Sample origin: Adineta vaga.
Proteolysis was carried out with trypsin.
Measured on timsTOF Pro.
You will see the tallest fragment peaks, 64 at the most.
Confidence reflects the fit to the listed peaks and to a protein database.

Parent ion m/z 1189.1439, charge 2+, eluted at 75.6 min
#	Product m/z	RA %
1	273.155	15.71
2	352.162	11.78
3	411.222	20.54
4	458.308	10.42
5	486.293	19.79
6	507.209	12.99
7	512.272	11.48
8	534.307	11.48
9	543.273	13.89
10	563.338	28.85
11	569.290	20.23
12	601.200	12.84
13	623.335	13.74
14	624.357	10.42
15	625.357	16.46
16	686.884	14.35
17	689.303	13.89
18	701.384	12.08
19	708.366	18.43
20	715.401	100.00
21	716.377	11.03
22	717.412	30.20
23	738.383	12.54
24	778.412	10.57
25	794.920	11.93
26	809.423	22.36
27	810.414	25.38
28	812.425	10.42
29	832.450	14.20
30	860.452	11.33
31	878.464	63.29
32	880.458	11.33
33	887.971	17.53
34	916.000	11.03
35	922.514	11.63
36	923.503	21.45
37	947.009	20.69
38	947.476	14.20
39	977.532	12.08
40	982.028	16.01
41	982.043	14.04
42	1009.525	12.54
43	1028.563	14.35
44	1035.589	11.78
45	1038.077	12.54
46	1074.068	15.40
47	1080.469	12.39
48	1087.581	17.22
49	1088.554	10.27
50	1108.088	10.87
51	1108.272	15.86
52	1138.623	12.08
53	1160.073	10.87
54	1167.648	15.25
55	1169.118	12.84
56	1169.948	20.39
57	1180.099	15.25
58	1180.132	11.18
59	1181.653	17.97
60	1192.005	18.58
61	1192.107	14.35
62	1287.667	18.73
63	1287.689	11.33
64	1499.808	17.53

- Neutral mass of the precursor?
  Result 2376.273 Da; calc: (m/z − 1.00728) × 2.

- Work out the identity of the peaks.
  - 715.40: y7
- 878.46: y8
- 977.53: y9
- 1138.62: y21 2+
- 486.29: b5
- 738.38: b7
- 809.42: b8
- 922.51: b9
- 1035.59: b10
- 1287.67: b12
- 1499.81: b14
- 916.00: b17 2+
- 1087.58: b20 2+
- 860.45: y8-H2O
- 1180.13: precursor-H2O 2+
- 352.16: internal-VHD
- 411.22: internal-PAEI
- 512.27: internal-PAEIT

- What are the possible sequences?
  TLTAVHDAILHDLVYPAEITGK
Certainty: confident, 99%